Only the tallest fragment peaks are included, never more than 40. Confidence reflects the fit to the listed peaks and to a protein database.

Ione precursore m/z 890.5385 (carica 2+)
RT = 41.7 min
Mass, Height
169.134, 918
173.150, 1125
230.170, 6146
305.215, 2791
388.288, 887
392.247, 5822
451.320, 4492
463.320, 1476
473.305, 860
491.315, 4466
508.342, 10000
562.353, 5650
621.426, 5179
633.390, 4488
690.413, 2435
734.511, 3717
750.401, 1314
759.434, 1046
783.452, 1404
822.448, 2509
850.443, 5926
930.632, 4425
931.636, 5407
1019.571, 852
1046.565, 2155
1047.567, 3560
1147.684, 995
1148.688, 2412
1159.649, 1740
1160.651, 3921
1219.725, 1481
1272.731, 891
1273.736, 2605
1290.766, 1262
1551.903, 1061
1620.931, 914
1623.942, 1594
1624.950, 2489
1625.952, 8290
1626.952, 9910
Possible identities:
* (+304.21)-SVAAGC(+57.02)PVLLGK(+304.21): 99%
Modifications: a TMTpro tag on the N-terminus, carbamidomethylation on C6 and a TMTpro tag on K12; Monoisotopic mass: 1779.0574 Da; Share of listed intensity explained: 54%; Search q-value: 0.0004; From protein: Cell death regulator Aven (AVEN, Q9NQS1); Location: 246-257; Neutral mass: 1779.062 Da; Order not shown by the fragments: P7-V8
Peaks accounted for: y2 = 508.342, b6 = 850.443, b1 = 392.247, b3 = 562.353, y3 = 621.426, y1 = 451.320, b4 = 633.390, b2 = 491.315, y6 = 930.632, y4 = 734.511, cleaved tag = 305.215, a6 = 822.448, b5 = 690.413, b8 = 1046.565, b9 = 1159.649, a2 = 463.320, y8 = 1147.684, b10 = 1272.731, b2-H2O = 473.305

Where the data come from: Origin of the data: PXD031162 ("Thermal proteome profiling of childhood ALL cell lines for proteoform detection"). Organism(s): Homo sapiens. Sample conditions: material: cells; health: childhood B cell precursor acute lymphoblastic leukemia; extract: soluble protein after heat treatment; fraction: 56. Proteolytic enzyme: trypsin. Fragmentation by HCD; spectra measured on Q Exactive HF.